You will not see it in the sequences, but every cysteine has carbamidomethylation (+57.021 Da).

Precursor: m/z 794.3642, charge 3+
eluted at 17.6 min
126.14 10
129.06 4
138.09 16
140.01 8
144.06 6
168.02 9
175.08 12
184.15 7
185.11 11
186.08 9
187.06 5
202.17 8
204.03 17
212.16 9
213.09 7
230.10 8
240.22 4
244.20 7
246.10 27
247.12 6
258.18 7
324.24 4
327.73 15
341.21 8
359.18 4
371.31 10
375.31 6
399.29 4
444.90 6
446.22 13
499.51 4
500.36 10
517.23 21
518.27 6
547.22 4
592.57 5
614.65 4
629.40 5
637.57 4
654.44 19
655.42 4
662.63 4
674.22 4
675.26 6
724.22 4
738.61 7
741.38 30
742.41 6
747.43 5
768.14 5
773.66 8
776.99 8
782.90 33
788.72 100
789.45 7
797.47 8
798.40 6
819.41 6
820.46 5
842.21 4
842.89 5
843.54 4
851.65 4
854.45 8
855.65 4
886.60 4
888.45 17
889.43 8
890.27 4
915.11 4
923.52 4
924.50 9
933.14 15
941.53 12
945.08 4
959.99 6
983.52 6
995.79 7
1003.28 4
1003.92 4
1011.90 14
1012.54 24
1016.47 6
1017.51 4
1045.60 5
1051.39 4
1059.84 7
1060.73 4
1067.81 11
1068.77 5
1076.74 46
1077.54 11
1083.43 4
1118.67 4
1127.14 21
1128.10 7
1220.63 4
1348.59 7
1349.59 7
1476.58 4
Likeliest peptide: QTEGTYRPSSEEQFSHAAEAR
Conf.: secure, 99%
PTMs: none
Matched intensity: 49%
Organism: Sus scrofa
Observed mass: 2380.071 Da
Order not shown by the fragments: T5-E12, H16-A17
Fragment ions: 175.08 = y1; 202.17 = a2; 212.16 = b2-H2O; 230.10 = b2; 246.10 = y2; 327.73 = y6²⁺; 359.18 = b3; 371.31 = y7²⁺; 375.31 = y3; 446.22 = y4; 517.23 = y5 or b5; 654.44 = y6; 655.42 = y6 13C; 741.38 = y7; 742.41 = y7 13C; 747.43 = b13²⁺; 788.72 = precursor-H2O³⁺; 819.41 = b7-NH3; 888.45 = y8; 889.43 = y8 13C; 933.14 = y16²⁺ or b16²⁺; 983.52 = y17²⁺; 1011.90 = y18²⁺; 1016.47 = y9; 1017.51 = y9 13C; 1076.74 = y19²⁺; 1127.14 = y20²⁺; 1348.59 = b12-NH3; 1349.59 = b12-NH3 13C; 1476.58 = b13-NH3

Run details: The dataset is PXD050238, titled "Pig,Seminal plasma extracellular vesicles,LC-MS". The sample was obtained from Sus scrofa domesticus. Sample details: strain: Yorkshire; material: seminal plasma extracellular vesicles; extract: ultracentrifugation-isolated vesicles, urea lysis, FASP trypsin digest. Digest: trypsin. Fragmentation: HCD; instrument: Orbitrap Fusion. Low-resolution MS/MS; allow 0.5 m/z on fragment masses.